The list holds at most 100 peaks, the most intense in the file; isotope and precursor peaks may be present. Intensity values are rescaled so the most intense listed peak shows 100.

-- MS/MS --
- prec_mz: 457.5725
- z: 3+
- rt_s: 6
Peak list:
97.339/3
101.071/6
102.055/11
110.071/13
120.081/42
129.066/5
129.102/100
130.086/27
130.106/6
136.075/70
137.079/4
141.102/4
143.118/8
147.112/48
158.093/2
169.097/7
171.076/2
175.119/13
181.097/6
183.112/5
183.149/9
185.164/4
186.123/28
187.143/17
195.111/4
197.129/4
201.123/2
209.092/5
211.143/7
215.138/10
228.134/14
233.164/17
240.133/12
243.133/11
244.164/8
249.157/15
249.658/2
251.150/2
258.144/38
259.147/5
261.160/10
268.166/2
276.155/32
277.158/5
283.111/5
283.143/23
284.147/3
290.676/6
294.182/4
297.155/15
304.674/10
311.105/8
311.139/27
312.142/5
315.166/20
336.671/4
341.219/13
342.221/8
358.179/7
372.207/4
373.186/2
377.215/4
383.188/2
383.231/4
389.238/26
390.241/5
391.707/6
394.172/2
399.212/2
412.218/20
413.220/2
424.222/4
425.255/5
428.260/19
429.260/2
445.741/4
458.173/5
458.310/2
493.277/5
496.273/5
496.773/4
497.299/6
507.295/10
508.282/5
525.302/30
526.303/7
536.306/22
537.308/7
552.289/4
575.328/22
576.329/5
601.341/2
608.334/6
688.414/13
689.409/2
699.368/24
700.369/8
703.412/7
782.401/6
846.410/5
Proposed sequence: GKEPLM(+15.99)YFIEK
How sure: secure
Alternative assignments: none
Elemental formula: C64H99N13O18S | Precursor mass error: +0.4 ppm | Measured neutral mass: 1369.696 Da
Explained peaks: 102.055: Imm-E, 120.081: Imm-F, 129.102: y1-H2O, 130.086: y1-NH3, 130.106: y1-H2O isotope, 136.075: Imm-Y, 137.079: Imm-Y isotope, 147.112: y1, 169.097: b2-NH3, 183.149: internal PL-CO, 186.123: b2, 211.143: internal PL, 215.138: internal IE-CO, 233.164: internal FI-CO, 243.133: internal IE, 258.144: y2-H2O, 259.147: y2-H2O isotope, 261.160: internal FI, 276.155: y2, 277.158: y2 isotope, 283.111: internal M(+15.99)Y-CO, 283.143: internal YF-CO, 284.147: internal YF-CO isotope, 297.155: b3-H2O, 311.105: internal M(+15.99)Y, 311.139: internal YF, 312.142: internal YF isotope, 315.166: b3, 336.671: b6++, 358.179: internal PLM(+15.99), 389.238: y3, 390.241: y3 isotope, 412.218: b4, 413.220: b4 isotope, 424.222: internal YFI, 458.173: internal M(+15.99)YF, 507.295: b5-H2O, 525.302: b5, 526.303: b5 isotope, 536.306: y4, 537.308: y4 isotope, 699.368: y5, 700.369: y5 isotope, 782.401: y6-CH4SO, 846.410: y6

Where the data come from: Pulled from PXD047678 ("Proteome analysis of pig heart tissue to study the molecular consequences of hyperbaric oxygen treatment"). The sample material stems from Sus scrofa domesticus. Sample details: material: heart tissue (left ventricle); treatment: control (normobaric ventilation); extract: Triton X-100 soluble supernatant. Proteins were cut into peptides with trypsin. The instrument in this experiment was Q Exactive; ions were fragmented by HCD.